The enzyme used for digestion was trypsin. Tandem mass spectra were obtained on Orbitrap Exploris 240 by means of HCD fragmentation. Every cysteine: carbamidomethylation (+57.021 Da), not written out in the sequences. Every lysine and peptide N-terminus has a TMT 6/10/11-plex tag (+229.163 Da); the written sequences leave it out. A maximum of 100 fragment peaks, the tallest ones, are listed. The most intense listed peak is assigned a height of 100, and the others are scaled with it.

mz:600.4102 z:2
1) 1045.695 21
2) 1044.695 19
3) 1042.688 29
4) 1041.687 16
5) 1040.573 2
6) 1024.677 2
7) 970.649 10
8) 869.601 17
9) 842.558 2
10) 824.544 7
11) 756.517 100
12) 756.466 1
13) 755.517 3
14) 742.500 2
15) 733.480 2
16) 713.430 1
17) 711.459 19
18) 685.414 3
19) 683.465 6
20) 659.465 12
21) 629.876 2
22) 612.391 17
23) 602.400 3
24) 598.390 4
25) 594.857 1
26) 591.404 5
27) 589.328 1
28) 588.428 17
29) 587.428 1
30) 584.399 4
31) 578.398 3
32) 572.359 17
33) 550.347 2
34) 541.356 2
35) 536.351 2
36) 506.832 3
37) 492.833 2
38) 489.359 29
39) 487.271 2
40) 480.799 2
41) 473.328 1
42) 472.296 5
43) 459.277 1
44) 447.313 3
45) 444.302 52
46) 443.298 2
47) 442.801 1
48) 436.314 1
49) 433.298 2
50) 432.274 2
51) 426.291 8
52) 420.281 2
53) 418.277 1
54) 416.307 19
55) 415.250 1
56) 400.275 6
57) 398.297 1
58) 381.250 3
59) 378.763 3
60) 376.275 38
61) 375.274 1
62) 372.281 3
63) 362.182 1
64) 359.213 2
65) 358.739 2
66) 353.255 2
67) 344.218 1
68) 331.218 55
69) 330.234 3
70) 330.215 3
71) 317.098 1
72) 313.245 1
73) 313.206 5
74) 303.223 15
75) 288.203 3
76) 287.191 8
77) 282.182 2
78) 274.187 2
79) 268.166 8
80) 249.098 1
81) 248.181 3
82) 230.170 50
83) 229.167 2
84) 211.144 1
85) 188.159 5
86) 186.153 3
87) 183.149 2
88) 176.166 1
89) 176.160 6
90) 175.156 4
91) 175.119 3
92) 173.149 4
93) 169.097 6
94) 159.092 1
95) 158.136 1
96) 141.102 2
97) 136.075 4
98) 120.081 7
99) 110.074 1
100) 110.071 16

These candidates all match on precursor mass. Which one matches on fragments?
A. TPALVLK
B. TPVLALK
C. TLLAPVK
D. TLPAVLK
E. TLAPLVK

Option D.

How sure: 99%
Identified fragments: 376.275 (y1); 489.359 (y2); 588.428 (y3); 659.465 (y4); 330.234 (y4++); 756.517 (y5); 378.763 (y5++); 869.601 (y6); 331.218 (b1); 444.302 (b2); 541.356 (b3); 612.391 (b4); 711.459 (b5); 824.544 (b6); 426.291 (b2-H2O); 303.223 (a1); 416.307 (a2); 584.399 (a4); 683.465 (a5); 591.404 (prec-H2O++); 141.102 (internal-PA-CO); 169.097 (internal-PA); 183.149 (internal-LP-CO); 211.144 (internal-LP); 268.166 (internal-PAV); 282.182 (internal-LPA); 381.250 (internal-LPAV); 230.170 (cleaved tag)